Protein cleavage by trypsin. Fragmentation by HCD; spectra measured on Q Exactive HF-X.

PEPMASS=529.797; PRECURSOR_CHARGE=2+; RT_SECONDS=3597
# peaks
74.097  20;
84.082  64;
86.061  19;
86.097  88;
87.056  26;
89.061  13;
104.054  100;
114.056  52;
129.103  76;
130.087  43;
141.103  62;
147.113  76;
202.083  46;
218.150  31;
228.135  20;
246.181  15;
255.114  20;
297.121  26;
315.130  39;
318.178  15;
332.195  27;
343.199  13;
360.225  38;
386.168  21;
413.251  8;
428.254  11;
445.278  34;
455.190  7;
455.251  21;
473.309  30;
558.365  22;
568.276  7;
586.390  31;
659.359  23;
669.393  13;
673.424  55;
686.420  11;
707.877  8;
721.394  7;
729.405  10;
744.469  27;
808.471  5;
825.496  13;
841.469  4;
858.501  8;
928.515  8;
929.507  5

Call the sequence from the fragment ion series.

The 2+ precursor at m/z 529.797 corresponds to a neutral mass of 1057.579 Da.

y ladder from the C-terminus, baseline water + proton = 19.018:
y1 147.113: +128.095 = K
y2 246.181: +99.068 = V
y3 360.225: +114.044 = N
y4 473.309: +113.084 = L/I
y5 586.390: +113.081 = L/I
y6 673.424: +87.034 = S
y7 744.469: +71.045 = A
y8 858.501: +114.032 = N
How far from the last y ion to MH+? 200.09 = a gap (could be A + E, in either order)

b series, read from the N-terminus, starting from a proton (1.007):
b1 114.056: +113.049 = A with the terminal +42.01
b3 315.130: +201.074 = a gap (could be N + S, in either order)
b4 386.168: +71.038 = A

b 114.056 plus y 858.501 differs from the neutral mass plus two protons by 87.04 = S

[+42.0106]-ASNASLLNVK, calculated mass 1057.577 Da, is the peptide that was matched. These steps cannot tell L from I.

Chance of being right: 99%
Fragment matches: 147.11 = y1 +K | 246.18 = y2 +V | 360.23 = y3 +N | 473.31 = y4 +L | 586.39 = y5 +L | 673.42 = y6 +S | 744.47 = y7 +A | 858.50 = y8 +N | 114.06 = b1 +[+42.0106]-A | 315.13 = b3 +SN | 386.17 = b4 +A | 129.10 = y1-H2O | 130.09 = y1-NH3 | 343.20 = y3-NH3 | 841.47 = y8-NH3 | 928.52 = y9-NH3 | 297.12 = b3-H2O | 455.19 = b5-H2O | 568.28 = b6-H2O | 86.06 = a1 | 202.08 = internal SN | 228.14 = internal LN | 428.25 = internal SLLN | 84.08 = K-NH3 immonium | 86.10 = L/I immonium | 87.06 = N immonium